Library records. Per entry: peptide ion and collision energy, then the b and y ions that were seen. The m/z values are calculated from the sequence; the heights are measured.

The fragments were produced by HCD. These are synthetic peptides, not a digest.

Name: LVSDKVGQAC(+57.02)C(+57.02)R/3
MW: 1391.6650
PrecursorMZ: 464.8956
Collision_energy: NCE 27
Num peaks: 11
213.16 11 b2
335.15 1 y2
489.73 13 y8^2
495.18 3 y3
547.25 5 y9^2
566.22 8 y4
590.76 100 y10^2
640.30 24 y11^2
694.28 3 y5
751.30 33 y6
850.37 14 y7

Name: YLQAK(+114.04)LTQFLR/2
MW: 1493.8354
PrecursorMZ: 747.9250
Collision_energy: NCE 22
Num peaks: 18
175.12 55 y1
277.15 20 b2
288.20 20 y2
405.21 46 b3
435.27 50 y3
476.25 15 b4
563.33 34 y4
609.85 95 y9^2
664.38 66 y5
718.39 61 b5
777.46 87 y6
831.47 39 b6
932.52 20 b7
1019.60 54 y7
1060.58 45 b8
1090.64 100 y8
1218.70 31 y9
1320.73 38 b10

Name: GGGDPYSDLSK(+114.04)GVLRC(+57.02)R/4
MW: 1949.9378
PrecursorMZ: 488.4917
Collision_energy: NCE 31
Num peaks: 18
115.05 19 b2
172.07 11 b3
175.12 2 y1
287.10 12 b4
380.72 6 y6^2
384.15 6 b5
401.56 3 y9^3
501.78 7 y7^2
523.27 4 y12^3
545.30 30 y8^2
547.21 2 b6
555.62 82 y13^3
593.97 3 y14^3
601.84 25 y9^2
659.36 25 y10^2
702.87 100 y11^2
784.40 51 y12^2
832.93 9 y13^2

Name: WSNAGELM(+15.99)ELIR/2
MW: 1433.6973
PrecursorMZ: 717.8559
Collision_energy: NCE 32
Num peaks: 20
175.12 38 y1
274.12 28 b2
288.20 18 y2
388.16 16 b3
395.73 2 y6^2
401.29 16 y3
459.20 11 b4
488.76 1 y8^2
516.22 2 b5
524.28 3 y9^2
530.33 19 y4
645.26 2 b6
677.37 31 y5
790.45 45 y6
919.49 20 y7
976.51 100 y8
1047.55 36 y9
1161.59 36 y10
1248.63 35 y11
1260.59 2 b11

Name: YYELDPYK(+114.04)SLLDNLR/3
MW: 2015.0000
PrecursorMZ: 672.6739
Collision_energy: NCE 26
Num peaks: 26
175.12 3 y1
288.20 1 y2
315.68 1 y5^2
327.13 33 b2
402.25 7 y3
456.18 24 b3
517.27 28 y4
536.81 11 y8^2
569.26 6 b4
593.77 5 b8^2
630.36 56 y5
637.29 1 b9^2
666.87 100 y10^2
684.29 23 b5
693.83 3 b10^2
724.38 34 y11^2
743.44 14 y6
780.92 30 y12^2
830.47 41 y7
845.44 68 y13^2
926.98 23 y14^2
944.40 7 b7
1072.61 8 y8
1235.67 1 y9
1273.57 3 b9
1332.73 3 y10

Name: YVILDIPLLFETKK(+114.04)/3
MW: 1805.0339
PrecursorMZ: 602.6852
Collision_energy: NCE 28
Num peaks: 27
261.16 14 y1
263.14 82 b2
376.22 23 b3
383.71 24 y5^2
389.25 10 y2
440.25 11 y6^2
489.31 5 b4
490.30 35 y3
545.32 84 y8^2
601.86 14 y9^2
604.33 31 b5
619.34 50 y4
659.37 8 y10^2
715.92 16 y11^2
717.42 45 b6
766.41 100 y5
772.46 27 y12^2
773.45 4 b13^2
814.47 15 b7
821.99 2 y13^2
879.49 36 y6
927.55 21 b8
992.58 9 y7
1040.64 5 b9
1089.63 66 y8
1202.71 2 y9
1317.74 6 y10

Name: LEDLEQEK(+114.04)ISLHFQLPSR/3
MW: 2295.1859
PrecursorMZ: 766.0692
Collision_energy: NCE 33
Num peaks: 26
175.12 14 y1
243.13 42 b2
358.16 100 b3
359.20 55 y3
442.74 20 y7^2
471.24 5 b4
472.29 21 y4
499.28 4 y8^2
542.80 14 y9^2
599.34 20 y10^2
600.35 31 y5
720.41 33 y11^2
747.41 67 y6
784.93 30 y12^2
848.96 31 y13^2
857.39 5 b7
884.47 56 y7
913.48 46 y14^2
970.02 14 y15^2
997.56 21 y8
1027.54 29 y16^2
1084.59 76 y9
1092.06 9 y17^2
1197.67 37 y10
1439.81 9 y11
1568.85 6 y12

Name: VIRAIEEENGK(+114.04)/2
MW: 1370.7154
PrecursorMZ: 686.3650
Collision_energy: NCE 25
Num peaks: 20
213.16 5 b2
261.16 69 y1
318.18 89 y2
369.26 24 b3
432.22 39 y3
440.30 7 b4
553.38 56 b5
556.29 4 b10^2
561.26 22 y4
580.29 17 y9^2
636.83 6 y10^2
682.42 72 b6
690.31 28 y5
811.47 55 b7
819.35 20 y6
940.51 84 b8
1003.47 12 y8
1054.55 100 b9
1111.57 71 b10
1159.57 11 y9

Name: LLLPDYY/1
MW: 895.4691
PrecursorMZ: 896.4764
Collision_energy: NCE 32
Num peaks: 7
182.08 6 y1
227.18 53 b2
340.26 6 b3
345.14 72 y2
460.17 8 y3
557.22 100 y4
670.31 22 y5

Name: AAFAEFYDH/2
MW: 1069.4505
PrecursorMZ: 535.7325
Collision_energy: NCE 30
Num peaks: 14
143.08 32 b2
156.08 47 y1
271.10 44 y2
290.15 42 b3
361.19 9 b4
434.17 36 y3
464.70 16 y7^2
500.21 3 y8^2
581.24 57 y4
637.30 14 b6
710.28 87 y5
781.32 100 y6
928.38 41 y7
999.42 6 y8

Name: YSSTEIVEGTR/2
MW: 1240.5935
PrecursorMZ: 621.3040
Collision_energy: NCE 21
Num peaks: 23
175.12 7 y1
251.10 72 b2
276.17 5 y2
333.19 37 y3
338.13 5 b3
402.22 2 y7^2
439.18 7 b4
452.74 4 y8^2
462.23 49 y4
496.26 22 y9^2
539.77 6 y10^2
561.30 84 y5
568.22 27 b5
674.38 81 y6
681.31 22 b6
780.38 12 b7
803.43 48 y7
904.47 34 y8
909.42 10 b8
966.44 2 b9
991.51 100 y9
1067.49 2 b10
1078.54 29 y10